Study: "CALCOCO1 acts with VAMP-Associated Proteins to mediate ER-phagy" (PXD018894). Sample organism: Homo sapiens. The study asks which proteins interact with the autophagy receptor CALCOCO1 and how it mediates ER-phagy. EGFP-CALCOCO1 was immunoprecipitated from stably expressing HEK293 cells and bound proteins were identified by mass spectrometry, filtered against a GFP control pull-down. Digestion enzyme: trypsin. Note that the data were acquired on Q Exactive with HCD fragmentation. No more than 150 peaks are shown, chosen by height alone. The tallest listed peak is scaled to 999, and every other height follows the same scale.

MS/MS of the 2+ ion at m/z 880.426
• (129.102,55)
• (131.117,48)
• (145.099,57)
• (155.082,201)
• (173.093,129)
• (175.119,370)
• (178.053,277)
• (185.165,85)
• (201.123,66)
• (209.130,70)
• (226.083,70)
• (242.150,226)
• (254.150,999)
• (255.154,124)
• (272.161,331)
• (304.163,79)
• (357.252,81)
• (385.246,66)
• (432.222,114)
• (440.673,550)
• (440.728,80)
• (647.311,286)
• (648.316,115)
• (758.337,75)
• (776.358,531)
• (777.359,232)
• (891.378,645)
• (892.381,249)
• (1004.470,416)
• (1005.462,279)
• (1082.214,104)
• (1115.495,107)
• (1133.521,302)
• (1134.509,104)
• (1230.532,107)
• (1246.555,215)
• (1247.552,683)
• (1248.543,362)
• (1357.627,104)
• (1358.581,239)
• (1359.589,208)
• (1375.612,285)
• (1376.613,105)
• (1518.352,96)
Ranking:
- ATVLQNQ(+0.98)LDESQQER	0.90
- ATVLQN(+0.98)QLDESQQER	0.10
PTMs: deamidation on Q7
Molecular formula: C71H118N22O30
Calculated mass: 1758.8384 Da
Share of listed intensity explained: 75%
Protein match: Calcium-binding and coiled-coil domain-containing protein 1 (CALCOCO1, Q9P1Z2)
Precursor neutral mass: 1758.837 Da
Residues the ladder does not order: A1-T2, S11-Q12
Assignments (first sequence): {"145.10": "a2", "155.08": "b2-H2O", "173.09": "b2", "175.12": "y1", "201.12": "int TV", "242.15": "int LQ", "254.15": "b3-H2O", "255.15": "b3-H2O+i", "272.16": "b3", "304.16": "y2", "357.25": "a4", "385.25": "b4", "432.22": "y3", "647.31": "y5", "648.32": "y5+i", "758.34": "y6-H2O", "776.36": "y6", "777.36": "y6+i", "891.38": "y7", "892.38": "y7+i", "1004.47": "y8", "1115.50": "y9-H2O", "1133.52": "y9", "1230.53": "y10-NH3", "1247.55": "y10", "1358.58": "y11-NH3", "1359.59": "y11-NH3+i", "1375.61": "y11", "1376.61": "y11+i"}